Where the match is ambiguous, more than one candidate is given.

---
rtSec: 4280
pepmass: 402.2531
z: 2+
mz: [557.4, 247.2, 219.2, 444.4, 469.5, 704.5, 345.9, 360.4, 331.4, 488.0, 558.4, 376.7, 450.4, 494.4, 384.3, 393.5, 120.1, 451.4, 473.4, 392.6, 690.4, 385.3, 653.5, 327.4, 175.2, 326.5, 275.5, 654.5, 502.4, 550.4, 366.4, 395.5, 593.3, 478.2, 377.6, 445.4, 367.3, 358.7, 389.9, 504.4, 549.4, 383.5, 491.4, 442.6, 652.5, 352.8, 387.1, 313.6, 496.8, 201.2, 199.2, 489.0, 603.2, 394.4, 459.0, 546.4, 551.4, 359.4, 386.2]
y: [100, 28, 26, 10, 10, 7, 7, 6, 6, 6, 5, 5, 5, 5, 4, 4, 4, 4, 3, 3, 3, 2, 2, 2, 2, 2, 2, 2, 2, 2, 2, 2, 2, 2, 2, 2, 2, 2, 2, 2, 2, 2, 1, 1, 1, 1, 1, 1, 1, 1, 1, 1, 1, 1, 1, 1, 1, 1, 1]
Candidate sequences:
1) VFLIPSK (confidence 80%)
Ions assigned: 120.1 imm(F) | 219.2 a2 | 247.2 b2 | 331.4 y3 | 360.4 b3 | 393.5 precursor-H2O++ | 444.4 y4 | 445.4 y4 isotope | 473.4 b4 | 557.4 y5 | 558.4 y5 isotope | 704.5 y6

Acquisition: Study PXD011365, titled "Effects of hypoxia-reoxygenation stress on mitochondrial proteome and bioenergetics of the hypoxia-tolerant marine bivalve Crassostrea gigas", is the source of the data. Origin (species): Magallana gigas. Experimental condition: material: gill mitochondria; extract: phosphoprotein-enriched mitochondrial proteins. Proteins were subjected to digestion with trypsin. Fragmentation: CID. Low-resolution MS/MS; allow 0.5 m/z on fragment masses.